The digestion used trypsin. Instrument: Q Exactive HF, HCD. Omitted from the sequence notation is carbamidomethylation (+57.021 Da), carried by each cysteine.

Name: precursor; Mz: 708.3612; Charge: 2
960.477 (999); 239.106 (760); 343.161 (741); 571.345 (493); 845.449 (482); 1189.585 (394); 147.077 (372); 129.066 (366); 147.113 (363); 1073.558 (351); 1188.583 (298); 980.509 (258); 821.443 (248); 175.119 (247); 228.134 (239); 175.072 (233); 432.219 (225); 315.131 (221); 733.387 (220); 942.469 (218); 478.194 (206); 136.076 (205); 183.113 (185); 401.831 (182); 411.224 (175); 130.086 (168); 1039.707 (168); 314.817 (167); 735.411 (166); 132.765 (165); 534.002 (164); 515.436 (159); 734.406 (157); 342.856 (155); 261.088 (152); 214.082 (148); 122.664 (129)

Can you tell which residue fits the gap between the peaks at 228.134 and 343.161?
The residue mass of aspartate (D) is 115.027, which matches the gap of 115.027.

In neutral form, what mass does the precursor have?
A neutral mass of 1414.708 Da follows from (m/z − 1.00728) × 2.

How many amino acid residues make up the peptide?
12 residues in total.

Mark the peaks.
175.119 is y1, 228.134 is b2, 343.161 is b3, 432.219 is y3, 845.449 is y7, 942.469 is y8-H2O, 960.477 is y8, 1073.558 is y9, 1188.583 is y10, 1189.585 is y10 isotope

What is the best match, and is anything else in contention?
LNDIDTNVVQER, firm, 99%